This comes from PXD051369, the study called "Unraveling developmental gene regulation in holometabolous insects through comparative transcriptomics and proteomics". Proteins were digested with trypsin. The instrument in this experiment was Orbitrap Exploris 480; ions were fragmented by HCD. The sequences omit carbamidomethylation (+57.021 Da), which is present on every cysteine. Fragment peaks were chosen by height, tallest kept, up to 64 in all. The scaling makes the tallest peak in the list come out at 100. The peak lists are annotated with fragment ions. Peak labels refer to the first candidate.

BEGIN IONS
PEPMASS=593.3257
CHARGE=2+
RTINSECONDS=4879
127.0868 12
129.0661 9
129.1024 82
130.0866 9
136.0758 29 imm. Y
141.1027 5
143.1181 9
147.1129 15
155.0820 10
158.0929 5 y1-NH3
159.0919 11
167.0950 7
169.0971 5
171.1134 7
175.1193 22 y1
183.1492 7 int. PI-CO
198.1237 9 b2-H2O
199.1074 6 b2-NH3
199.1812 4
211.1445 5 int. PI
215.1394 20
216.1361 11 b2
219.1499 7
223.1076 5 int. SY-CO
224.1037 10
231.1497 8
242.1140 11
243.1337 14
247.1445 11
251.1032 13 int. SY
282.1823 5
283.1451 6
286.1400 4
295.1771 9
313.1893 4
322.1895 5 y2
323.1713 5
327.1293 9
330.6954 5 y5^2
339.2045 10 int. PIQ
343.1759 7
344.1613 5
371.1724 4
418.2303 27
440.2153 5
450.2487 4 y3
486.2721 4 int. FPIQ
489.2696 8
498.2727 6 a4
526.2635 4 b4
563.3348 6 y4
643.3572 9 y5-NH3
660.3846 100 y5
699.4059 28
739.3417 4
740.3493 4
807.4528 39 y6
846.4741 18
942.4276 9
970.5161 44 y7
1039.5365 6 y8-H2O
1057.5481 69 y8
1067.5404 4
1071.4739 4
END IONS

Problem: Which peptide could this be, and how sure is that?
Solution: KSYFPIQFR (confidence 99%)

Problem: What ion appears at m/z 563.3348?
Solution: m/z 563.3348 is due to y4, that is, the last 4 residues (IQFR), charge 1+.

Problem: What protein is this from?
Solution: Low molecular mass lipoprotein PBMHP-6 (P09334), residues 93 to 101; number of other genes with the same peptide: 2.

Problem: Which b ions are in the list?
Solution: b2 and b4.

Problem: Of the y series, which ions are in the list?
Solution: y1, y2, y3, y4, y5, y6, y7 and y8.